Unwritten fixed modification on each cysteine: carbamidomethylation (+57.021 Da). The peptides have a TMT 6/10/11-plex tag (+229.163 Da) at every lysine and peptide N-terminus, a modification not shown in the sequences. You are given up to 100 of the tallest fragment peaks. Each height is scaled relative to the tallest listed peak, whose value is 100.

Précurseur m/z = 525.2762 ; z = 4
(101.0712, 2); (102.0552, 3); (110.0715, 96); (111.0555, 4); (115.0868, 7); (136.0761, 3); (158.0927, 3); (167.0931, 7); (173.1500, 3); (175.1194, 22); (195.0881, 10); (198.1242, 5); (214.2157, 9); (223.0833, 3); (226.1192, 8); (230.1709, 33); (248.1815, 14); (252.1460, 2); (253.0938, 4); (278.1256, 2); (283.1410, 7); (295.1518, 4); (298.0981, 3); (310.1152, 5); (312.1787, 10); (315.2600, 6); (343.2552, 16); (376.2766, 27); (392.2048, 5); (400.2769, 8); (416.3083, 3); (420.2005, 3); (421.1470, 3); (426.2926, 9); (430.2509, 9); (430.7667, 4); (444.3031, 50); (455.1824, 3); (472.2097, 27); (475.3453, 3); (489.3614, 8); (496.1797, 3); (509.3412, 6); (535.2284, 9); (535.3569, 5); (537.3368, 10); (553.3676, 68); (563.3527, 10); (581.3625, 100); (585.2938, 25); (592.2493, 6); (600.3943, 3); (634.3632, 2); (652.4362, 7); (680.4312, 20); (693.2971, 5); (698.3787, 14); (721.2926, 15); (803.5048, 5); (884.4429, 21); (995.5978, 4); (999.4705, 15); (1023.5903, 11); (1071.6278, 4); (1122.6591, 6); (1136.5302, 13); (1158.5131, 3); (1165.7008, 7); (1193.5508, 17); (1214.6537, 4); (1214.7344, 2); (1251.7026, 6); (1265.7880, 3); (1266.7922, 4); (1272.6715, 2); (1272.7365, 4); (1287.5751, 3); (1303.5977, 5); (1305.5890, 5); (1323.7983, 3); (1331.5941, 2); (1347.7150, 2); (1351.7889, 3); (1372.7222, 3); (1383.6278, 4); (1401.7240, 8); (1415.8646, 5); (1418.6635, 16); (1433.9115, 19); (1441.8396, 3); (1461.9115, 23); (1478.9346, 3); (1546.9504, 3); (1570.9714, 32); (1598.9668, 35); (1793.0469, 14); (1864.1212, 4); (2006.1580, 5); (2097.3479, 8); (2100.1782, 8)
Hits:
* LTHVPQGHDGELLCHR	0.99
Elemental formula: C87[13C]4H145N28[15N]O26S
Theoretical neutral mass: 2097.0741 Da
Share of listed intensity explained: 62%
Explained peaks:
581.3625 b(3)+
110.0715 imm H
553.3676 a(3)+
444.3031 b(2)+
230.1709 tag ion
472.2097 y(3)+
585.2938 y(4)+
175.1194 y(1)+
884.4429 y(7)+
680.4312 b(4)+
1193.5508 y(10)+
343.2552 b(1)+
1418.6635 y(12)+
999.4705 y(8)+
698.3787 y(5)+
1136.5302 y(9)+
195.0881 int GH
563.3527 b(3)-H2O+
312.1787 y(2)+
426.2926 b(2)-H2O+
535.2284 int PQGHD
226.1192 int PQ
167.0931 int GH-CO
283.1410 int PQG
652.4362 a(4)+
315.2600 a(1)+
592.2493 int PQGHDG
1303.5977 y(11)-H2O+
198.1242 int PQ-CO
310.1152 int GHD
1214.6537 b(9)+
253.0938 int HD
295.1518 y(2)-NH3+
420.2005 int PQGH
416.3083 a(2)+
298.0981 int CH
102.0552 imm E
455.1824 y(3)-NH3+
158.0927 y(1)-NH3+
101.0712 imm Q

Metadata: The sample was sourced from Homo sapiens. The sample: strain: iPSC line with NKX2-1 GFP and SFTPC tdTomato reporters; material: iPSC-derived alveolar epithelial type 2 cells; genotype: doxycycline-inducible KRAS G12D in AAVS1; extract: whole proteome; tmt mix: doxycycline vs vehicle. Digestion: trypsin. The mass spectrometer used for acquisition was Q Exactive HF-X. These are deconvoluted peaks, so an ion of higher charge, the precursor included, can appear at its 1+ m/z.